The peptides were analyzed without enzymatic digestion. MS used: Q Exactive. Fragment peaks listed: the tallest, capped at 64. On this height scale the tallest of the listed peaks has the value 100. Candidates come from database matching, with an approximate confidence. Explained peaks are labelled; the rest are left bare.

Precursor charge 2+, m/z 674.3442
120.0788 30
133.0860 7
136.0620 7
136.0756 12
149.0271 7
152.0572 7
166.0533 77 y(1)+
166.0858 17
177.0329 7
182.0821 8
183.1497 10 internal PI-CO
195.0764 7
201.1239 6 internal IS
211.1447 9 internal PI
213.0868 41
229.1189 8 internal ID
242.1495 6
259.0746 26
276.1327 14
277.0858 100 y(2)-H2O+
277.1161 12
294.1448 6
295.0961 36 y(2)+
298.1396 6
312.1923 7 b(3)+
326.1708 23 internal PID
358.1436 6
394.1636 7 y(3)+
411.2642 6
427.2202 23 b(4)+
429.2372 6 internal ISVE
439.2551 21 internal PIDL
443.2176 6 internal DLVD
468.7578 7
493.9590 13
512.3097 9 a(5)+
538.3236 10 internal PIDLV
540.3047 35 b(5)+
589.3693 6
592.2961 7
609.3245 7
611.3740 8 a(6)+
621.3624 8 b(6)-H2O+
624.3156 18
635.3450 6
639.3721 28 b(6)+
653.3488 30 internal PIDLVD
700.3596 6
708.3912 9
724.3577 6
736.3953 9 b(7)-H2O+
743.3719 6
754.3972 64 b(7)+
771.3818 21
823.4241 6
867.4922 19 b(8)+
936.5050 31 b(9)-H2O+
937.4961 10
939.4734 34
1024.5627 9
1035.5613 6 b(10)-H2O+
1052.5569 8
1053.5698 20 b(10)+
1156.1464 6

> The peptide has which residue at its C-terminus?
It is methionine (M).

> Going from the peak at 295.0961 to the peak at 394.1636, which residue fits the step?
Measured gap 99.0675 versus residue mass 99.0684: a match to valine (V).

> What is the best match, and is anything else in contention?
TPIDLVDISVEM[+15.9949]
Conf.: 99%

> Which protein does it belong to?
Dihydropyrimidine dehydrogenase [NADP(+)] (DPYD, Q12882), residues 526 to 537.

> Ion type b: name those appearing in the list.
b3, b4, b5, b6, b7, b8 and b10.

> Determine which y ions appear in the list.
y1, y2 and y3.